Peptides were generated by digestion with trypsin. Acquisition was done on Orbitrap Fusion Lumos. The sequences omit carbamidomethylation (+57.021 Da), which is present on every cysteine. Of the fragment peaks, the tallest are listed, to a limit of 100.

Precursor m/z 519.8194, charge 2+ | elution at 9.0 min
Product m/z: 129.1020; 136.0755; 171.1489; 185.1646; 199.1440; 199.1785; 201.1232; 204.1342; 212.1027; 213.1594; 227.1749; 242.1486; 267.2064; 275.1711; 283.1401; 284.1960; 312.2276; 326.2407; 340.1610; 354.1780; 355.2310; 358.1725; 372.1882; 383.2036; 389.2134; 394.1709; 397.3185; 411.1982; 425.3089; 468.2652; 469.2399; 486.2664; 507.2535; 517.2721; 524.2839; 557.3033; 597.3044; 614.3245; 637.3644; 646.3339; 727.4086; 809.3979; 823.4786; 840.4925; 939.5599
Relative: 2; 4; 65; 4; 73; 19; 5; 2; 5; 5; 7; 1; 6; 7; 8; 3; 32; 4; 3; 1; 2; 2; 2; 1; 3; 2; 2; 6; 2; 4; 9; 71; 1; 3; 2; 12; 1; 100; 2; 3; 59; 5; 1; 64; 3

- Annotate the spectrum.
  - y2, 204.1342
- y3, 275.1711
- y4, 389.2134
- y5, 486.2664
- y6, 557.3033
- y7, 614.3245
- y8, 727.4086
- y9, 840.4925
- y10, 939.5599
- b2, 199.1440
- b3, 312.2276
- b4, 425.3089
- y1-H2O, 129.1020
- y4-NH3, 372.1882
- y5-NH3, 469.2399
- y7-NH3, 597.3044
- a2, 171.1489
- a4, 397.3185
- VL-CO internal, 185.1646
- LL-CO internal, 199.1785
- PN internal, 212.1027
- VL internal, 213.1594
- LL internal, 227.1749
- LGA internal, 242.1486
- APN internal, 283.1401
- LLG internal, 284.1960
- VLL internal, 326.2407
- GAPN internal, 340.1610
- APNA internal, 354.1780
- LLGA internal, 355.2310

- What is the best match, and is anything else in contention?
  VVLLGAPNAGK
Probability: 0.99
Could also be: nothing close

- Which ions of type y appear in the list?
  y2, y3, y4, y5, y6, y7, y8, y9 and y10.